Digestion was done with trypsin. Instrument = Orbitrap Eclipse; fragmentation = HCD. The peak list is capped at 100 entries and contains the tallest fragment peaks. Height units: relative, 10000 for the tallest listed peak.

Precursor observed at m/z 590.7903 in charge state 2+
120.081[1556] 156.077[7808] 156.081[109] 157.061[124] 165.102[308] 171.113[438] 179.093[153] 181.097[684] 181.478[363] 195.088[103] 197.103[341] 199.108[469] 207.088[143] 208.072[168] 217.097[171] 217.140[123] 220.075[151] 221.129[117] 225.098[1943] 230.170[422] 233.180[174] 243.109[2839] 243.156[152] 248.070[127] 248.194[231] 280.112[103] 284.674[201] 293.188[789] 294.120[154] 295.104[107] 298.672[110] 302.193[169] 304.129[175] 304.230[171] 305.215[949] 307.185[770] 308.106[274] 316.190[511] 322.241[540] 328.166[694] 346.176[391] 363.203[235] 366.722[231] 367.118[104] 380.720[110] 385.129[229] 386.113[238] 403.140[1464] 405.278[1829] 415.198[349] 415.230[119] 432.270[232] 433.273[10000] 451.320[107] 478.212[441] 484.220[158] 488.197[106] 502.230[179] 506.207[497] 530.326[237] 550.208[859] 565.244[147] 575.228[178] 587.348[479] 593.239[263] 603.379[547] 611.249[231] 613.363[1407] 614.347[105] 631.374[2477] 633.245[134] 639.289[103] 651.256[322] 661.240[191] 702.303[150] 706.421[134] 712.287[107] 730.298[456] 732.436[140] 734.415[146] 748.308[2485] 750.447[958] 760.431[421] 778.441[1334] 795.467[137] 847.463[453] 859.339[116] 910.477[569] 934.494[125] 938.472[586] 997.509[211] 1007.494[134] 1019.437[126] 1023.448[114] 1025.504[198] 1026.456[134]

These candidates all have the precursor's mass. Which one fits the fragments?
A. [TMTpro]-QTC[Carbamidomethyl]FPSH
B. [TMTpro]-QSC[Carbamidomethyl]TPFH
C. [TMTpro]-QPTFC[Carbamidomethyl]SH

Answer: C
Matched b and y ion counts: 6 for A, 4 for B and 12 for C.

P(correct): 99%
Assigned peaks:
120.08,imm F
156.08,y1
171.11,internal PT-CO
181.10,internal PT-H2O
199.11,internal PT
220.08,internal C[Carbamidomethyl]S-CO
225.10,y2-H2O
243.11,y2
248.07,internal C[Carbamidomethyl]S
280.11,internal FC[Carbamidomethyl]-CO
305.22,intact tag
308.11,internal FC[Carbamidomethyl]
328.17,internal PTF-H2O
346.18,internal PTF
385.13,y3-H2O
403.14,y3
405.28,a1
433.27,b1
506.21,internal PTFC[Carbamidomethyl]
530.33,b2
550.21,y4
593.24,internal PTFC[Carbamidomethyl]S
603.38,a3
613.36,b3-H2O
614.35,b3-NH3
631.37,b3
633.25,y5-H2O
651.26,y5
730.30,y6-H2O
748.31,y6
750.45,a4
760.43,b4-H2O
778.44,b4
910.48,a5
938.47,b5
997.51,a6
1007.49,b6-H2O
1025.50,b6